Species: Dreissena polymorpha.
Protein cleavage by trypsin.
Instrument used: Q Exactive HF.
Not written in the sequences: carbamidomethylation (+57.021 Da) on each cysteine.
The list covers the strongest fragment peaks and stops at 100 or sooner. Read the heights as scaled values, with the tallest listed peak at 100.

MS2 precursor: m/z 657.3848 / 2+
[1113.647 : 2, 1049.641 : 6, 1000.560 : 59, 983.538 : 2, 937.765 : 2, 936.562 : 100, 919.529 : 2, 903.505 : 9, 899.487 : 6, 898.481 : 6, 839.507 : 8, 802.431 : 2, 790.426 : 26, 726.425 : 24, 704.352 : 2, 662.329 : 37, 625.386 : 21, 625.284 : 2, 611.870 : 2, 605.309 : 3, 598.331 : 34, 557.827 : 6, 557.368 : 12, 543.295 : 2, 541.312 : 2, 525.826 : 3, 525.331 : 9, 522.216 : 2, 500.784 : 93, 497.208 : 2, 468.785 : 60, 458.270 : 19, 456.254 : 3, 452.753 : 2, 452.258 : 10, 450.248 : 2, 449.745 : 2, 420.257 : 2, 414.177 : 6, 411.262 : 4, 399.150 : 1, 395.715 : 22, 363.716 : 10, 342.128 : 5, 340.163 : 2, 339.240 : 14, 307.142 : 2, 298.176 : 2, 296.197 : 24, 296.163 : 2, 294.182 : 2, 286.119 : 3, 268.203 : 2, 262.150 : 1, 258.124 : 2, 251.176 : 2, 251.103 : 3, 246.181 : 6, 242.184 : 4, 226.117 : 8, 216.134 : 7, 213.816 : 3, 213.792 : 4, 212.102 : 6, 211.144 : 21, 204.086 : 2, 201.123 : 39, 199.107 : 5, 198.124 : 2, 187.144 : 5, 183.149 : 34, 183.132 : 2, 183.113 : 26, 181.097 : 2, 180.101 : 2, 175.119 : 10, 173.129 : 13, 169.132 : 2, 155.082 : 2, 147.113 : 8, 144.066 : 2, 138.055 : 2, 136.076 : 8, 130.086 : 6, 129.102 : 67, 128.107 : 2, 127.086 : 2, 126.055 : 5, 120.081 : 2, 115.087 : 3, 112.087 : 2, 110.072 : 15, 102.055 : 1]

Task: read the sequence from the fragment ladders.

Precursor m/z 657.3848 at 2+ works out to 1312.755 Da neutral mass.

y series, C-terminal end first, starting from the mass of water plus a proton (19.018):
y1 175.119: +156.101 = R
y2 262.150: +87.031 = S
y4 458.270: +196.120 = a gap that could be P + V
y5 605.309: +147.039 = M(+15.99)
y6 662.329: +57.020 = G
y7 790.426: +128.097 = K
y8 903.505: +113.079 = L/I
y9 1000.560: +97.055 = P
y10 1113.647: +113.087 = L/I
From the last y ion to the intact peptide (MH+): 200.12 = a gap that could be L/I + S, or T + V

From the N-terminus, the b series, with one proton (1.007) as its origin:
b2 201.123: +200.116 = a gap that could be L/I + S, or T + V
b4 411.262: +210.139 = a gap that could be L/I + P

Reading, N- to C-terminus: <gap 200.116>LPLKGM[+15.9949]<gap 196.120>SR (unresolved stretches are given as masses). I and L are not distinguished.

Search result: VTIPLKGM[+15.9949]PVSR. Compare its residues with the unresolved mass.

200.116 = VT (calculated 200.116)
196.120 = PV (calculated 196.121)
The peptide's calculated mass is 1312.754 Da.

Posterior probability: 99%
Ions assigned: 112.087 is immonium R-NH3; 173.129 is a2+; 175.119 is y1+; 183.113 is b2-H2O+; 201.123 is b2+; 262.150 is y2+; 296.197 is b3-H2O+; 339.240 is PLK internal; 363.716 is y7-CH4SO++; 395.715 is y7++; 411.262 is b4+; 420.257 is y8-CH4SO++; 452.258 is y8++; 458.270 is y4+; 468.785 is y9-CH4SO++; 500.784 is y9++; 541.312 is y5-CH4SO+; 543.295 is PLKGM[+15.9949] internal; 598.331 is y6-CH4SO+; 605.309 is y5+; 625.386 is parent-CH4SO++; 662.329 is y6+; 726.425 is y7-CH4SO+; 790.426 is y7+; 839.507 is y8-CH4SO+; 903.505 is y8+; 936.562 is y9-CH4SO+; 983.538 is y9-NH3+; 1000.560 is y9+; 1049.641 is y10-CH4SO+; 1113.647 is y10+